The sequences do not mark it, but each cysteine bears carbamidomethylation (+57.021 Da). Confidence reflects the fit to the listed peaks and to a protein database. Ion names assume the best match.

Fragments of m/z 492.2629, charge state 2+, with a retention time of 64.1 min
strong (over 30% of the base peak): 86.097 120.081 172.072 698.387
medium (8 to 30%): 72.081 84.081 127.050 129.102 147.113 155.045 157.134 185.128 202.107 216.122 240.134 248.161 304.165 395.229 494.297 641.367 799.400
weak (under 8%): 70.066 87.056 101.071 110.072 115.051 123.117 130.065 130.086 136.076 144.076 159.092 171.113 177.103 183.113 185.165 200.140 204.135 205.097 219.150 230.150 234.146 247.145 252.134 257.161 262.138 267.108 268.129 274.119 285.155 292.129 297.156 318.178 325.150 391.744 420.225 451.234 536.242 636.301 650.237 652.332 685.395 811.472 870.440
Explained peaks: 147.11 y1+; 262.14 y2+; 652.33 y6+; 799.40 y7+; 870.44 y8+; 185.13 b2+; 129.10 y1-H2O+; 130.09 y1-NH3+; 157.13 a2+; 274.12 int FGS-H2O; 292.13 int FGS; 72.08 V immonium; 84.08 K-NH3 immonium; 86.10 L/I immonium; 120.08 F immonium
Best candidate: LAFGSFVDK
Certainty: 0.98
Alternatives: -
PTMs: none
Elemental formula: C47H70N10O13
Calculated mass: 982.5124 Da
Precursor error: -1.2 ppm
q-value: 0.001
Neutral mass: 982.511 Da

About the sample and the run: The digesting enzyme was trypsin. MS2 spectra: HCD, acquired on Q Exactive HF-X.